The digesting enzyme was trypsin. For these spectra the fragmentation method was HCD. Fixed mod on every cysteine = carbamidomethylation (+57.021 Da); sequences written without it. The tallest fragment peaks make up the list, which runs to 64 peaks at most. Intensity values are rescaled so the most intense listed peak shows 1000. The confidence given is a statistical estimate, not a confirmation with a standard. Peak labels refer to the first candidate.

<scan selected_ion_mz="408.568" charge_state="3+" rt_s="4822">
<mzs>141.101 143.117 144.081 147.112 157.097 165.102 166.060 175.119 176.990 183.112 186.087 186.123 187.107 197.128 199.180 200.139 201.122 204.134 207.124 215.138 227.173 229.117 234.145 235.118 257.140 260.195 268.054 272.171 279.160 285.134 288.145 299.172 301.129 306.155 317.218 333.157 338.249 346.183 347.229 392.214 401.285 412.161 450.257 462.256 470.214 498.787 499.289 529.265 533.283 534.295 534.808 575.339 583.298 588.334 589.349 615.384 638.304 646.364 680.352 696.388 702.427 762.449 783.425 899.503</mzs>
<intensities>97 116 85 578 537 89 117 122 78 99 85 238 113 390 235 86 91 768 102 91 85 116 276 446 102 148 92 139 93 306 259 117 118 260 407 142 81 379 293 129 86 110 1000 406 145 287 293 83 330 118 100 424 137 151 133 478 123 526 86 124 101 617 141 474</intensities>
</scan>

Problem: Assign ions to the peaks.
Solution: 147.112 [y1]; 204.134 [y2]; 317.218 [y3]; 615.384 [y6]; 762.449 [y7]; 899.503 [y8]; 450.257 [y8²⁺]; 498.787 [y9²⁺]; 157.097 [b2]; 186.123 [y2-H2O]; 187.107 [y2-NH3]; 200.139 [a3]; 299.172 [GQL internal]; 306.155 [APH internal]; 333.157 [FGQ internal]; 470.214 [HFGQ internal]; 680.352 [PHFGQL internal]; 499.289 [y9²⁺+i]

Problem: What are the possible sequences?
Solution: GVAPHFGQLLGK (secure, 99%)

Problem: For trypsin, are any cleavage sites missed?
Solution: Zero missed sites.

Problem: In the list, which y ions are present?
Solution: y1, y2, y3, y6, y7, y8 and y9.

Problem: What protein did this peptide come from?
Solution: DUF2007 domain-containing protein (B9G79_05450, A0A1Z3N6E1, Bdellovibrio bacteriovorus), residues 43 to 54.

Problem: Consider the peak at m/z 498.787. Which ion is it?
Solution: m/z 498.787 = y9²⁺; the last 9 residues (PHFGQLLGK), charge 2+.